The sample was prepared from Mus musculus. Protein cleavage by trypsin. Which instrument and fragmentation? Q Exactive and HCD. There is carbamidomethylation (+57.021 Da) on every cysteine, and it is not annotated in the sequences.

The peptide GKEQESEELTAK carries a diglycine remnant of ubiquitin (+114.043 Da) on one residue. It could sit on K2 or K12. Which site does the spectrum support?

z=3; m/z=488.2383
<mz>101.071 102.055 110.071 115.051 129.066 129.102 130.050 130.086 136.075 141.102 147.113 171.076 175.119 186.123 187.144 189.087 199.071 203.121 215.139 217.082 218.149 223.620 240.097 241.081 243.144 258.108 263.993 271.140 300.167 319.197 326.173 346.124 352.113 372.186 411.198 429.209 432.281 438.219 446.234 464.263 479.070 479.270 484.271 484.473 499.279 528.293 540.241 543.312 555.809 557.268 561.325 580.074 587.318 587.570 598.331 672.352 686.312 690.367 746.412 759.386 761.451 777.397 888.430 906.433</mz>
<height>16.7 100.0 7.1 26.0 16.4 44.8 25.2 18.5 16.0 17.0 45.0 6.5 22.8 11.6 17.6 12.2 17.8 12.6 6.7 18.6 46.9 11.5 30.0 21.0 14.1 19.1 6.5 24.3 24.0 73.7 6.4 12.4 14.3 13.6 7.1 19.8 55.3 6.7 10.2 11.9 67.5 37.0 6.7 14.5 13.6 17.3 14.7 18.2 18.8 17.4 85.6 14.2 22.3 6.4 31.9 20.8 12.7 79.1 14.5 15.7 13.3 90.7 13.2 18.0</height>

The evidence from y5 at 561.325, y6 at 690.367 and y7 at 777.397 fits K2 and not K12. Assigned site K2: GK[GG]EQESEELTAK.

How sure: 0.99
Fragment ions: 147.11 [y1] | 218.15 [y2] | 319.20 [y3] | 432.28 [y4] | 561.33 [y5] | 690.37 [y6] | 777.40 [y7] | 906.43 [y8] | 300.17 [b2] | 429.21 [b3] | 557.27 [b4] | 686.31 [b5] | 129.10 [y1-18] | 130.09 [y1-17] | 543.31 [y5-18] | 672.35 [y6-18] | 759.39 [y7-18] | 888.43 [y8-18] | 411.20 [b3-18] | 540.24 [b4-17] | 187.14 [internal LT-28] | 189.09 [internal ES-28] | 199.07 [internal ES-18] | 215.14 [internal LT] | 217.08 [internal ES] | 240.10 [internal EQ-18] | 258.11 [internal EQ] | 346.12 [internal ESE] | 372.19 [internal K[GG]E] | 101.07 [imm Q] | 102.06 [imm E]